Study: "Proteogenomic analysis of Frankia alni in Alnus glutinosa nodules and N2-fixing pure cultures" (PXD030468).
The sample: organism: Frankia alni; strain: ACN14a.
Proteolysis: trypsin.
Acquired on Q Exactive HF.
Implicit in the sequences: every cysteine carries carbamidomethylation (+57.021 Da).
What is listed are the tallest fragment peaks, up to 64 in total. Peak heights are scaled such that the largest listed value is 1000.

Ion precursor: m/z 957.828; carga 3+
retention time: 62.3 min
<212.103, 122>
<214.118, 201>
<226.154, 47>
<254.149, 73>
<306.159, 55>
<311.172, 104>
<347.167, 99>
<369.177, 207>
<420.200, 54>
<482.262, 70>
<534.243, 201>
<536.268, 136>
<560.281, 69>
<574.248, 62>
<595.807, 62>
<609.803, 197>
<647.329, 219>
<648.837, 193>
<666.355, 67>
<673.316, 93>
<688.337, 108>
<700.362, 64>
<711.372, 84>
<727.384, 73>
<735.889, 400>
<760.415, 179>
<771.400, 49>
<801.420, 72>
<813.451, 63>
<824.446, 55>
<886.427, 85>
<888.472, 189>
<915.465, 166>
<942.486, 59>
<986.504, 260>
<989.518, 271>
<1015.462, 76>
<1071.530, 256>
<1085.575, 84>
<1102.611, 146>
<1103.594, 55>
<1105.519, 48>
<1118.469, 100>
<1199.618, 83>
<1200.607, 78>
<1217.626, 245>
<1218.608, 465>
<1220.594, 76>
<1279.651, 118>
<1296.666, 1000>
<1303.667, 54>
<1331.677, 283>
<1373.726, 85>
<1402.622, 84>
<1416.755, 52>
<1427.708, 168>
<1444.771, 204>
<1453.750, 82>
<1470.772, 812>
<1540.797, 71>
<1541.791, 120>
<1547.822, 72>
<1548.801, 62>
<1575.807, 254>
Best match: IDRLSDIEEFILMPNVANLQNVGDR
Estimated probability: 99%
Modified residues: none
Molecular formula: C124H203N35O41S
Intensity explained: 54%
Cleavages seen: 16 of 24
Precursor neutral mass: 2870.462 Da
Order taken from the database: I1-D6, N21-V22, G23-R25
Interpreted peaks: 212.103 PN internal; 214.118 NV internal; 311.172 PNV internal; 347.167 y3; 536.268 b9^2; 560.281 y5; 609.803 b10^2; 648.837 y12^2; 666.355 b11^2; 688.337 y6; 700.362 b6; 801.420 y7; 813.451 b7; 915.465 y8; 942.486 b8; 986.504 y9; 1071.530 b9; 1085.575 y10; 1199.618 y11; 1200.607 b10-H2O; 1218.608 b10; 1279.651 y12-NH3; 1296.666 y12; 1331.677 b11; 1427.708 y13; 1444.771 b12; 1540.797 y14; 1541.791 y14 M+1; 1547.822 a13; 1575.807 b13